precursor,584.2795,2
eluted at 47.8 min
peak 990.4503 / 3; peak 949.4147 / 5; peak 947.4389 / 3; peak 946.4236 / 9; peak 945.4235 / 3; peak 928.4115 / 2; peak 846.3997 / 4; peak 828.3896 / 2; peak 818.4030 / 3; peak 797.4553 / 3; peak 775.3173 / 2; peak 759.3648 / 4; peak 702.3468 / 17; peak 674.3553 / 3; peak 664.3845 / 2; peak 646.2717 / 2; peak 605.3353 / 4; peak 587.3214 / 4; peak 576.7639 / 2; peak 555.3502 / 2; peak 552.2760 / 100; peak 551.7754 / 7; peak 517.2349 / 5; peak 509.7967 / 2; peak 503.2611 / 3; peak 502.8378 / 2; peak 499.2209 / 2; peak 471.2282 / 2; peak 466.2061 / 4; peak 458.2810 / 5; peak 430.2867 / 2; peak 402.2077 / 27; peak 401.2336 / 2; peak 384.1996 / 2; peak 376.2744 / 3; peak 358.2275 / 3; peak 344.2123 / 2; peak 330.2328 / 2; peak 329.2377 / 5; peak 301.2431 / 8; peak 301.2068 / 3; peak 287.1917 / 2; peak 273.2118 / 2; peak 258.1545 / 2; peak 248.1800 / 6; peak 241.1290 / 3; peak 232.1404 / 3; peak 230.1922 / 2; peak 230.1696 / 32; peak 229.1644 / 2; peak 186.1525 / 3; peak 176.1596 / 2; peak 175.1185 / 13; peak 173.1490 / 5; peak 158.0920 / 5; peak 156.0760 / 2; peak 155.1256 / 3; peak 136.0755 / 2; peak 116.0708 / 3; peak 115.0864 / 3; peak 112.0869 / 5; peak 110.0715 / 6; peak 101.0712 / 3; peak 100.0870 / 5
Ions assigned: 175.1185 y1, 466.2061 y4, 329.2377 b1, 458.2810 b2, 587.3214 b3, 702.3468 b4, 759.3648 b5, 846.3997 b6, 158.0920 y1-NH3, 258.1545 y2-CH4SO, 402.2077 y4-CH4SO, 517.2349 y5-CH4SO, 646.2717 y6-CH4SO, 775.3173 y7-CH4SO, 828.3896 b6-H2O, 301.2431 a1, 430.2867 a2, 674.3553 a4, 818.4030 a6, 552.2760 precursor-CH4SO++, 112.0869 imm. R-NH3, 230.1696 intact tag
Sequences that fit:
* (+229.16)-VEEDGSM(+15.99)R (likely, 80%)
* (+229.16)-VEEN(+0.98)GSM(+15.99)R (unlikely, 10%)
Another sequence also explains some of the peaks.
Neutral mass: 1166.544 Da

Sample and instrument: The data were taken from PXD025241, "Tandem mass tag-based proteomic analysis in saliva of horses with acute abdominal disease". Taxon: Equus caballus. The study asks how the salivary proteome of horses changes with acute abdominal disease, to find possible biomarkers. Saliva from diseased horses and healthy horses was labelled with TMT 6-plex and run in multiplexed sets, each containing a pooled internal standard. enzyme=trypsin. Mass spectrometer: Q Exactive Plus.